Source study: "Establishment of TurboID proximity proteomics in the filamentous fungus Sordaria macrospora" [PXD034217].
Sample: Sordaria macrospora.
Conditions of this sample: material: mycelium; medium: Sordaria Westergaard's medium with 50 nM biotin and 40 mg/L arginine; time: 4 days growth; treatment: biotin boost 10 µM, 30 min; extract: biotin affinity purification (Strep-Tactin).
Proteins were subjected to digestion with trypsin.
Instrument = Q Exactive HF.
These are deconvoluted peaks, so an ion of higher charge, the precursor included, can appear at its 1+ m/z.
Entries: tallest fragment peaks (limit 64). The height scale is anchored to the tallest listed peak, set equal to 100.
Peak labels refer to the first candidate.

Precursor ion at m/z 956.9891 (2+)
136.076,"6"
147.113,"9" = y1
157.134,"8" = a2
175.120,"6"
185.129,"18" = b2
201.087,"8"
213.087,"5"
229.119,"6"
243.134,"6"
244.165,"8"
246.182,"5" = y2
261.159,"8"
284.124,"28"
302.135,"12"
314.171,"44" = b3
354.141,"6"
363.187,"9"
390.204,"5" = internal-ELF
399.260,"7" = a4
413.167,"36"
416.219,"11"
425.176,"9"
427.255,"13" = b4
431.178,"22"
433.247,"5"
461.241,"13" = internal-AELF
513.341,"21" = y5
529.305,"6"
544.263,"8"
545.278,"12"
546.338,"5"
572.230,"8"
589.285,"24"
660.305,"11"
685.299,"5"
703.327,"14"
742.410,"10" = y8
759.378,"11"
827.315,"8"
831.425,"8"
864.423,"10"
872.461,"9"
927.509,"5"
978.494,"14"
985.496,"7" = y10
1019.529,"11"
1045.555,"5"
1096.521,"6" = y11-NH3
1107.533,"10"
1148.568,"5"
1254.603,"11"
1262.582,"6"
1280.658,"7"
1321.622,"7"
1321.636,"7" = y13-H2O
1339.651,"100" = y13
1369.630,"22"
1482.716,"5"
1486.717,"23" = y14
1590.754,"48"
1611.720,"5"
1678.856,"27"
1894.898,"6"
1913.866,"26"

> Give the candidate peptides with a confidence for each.
LAELFPEQNEGGDGPIVK (near certain)

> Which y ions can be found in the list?
y1, y2, y5, y8, y10, y13 and y14.

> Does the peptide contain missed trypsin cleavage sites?
None.

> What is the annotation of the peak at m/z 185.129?
The peak at m/z 185.129 comes from b2, that is, the first 2 residues (LA), charge 1+.

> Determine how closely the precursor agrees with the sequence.
Theoretical m/z = 956.9862, thus error = +3.1 ppm.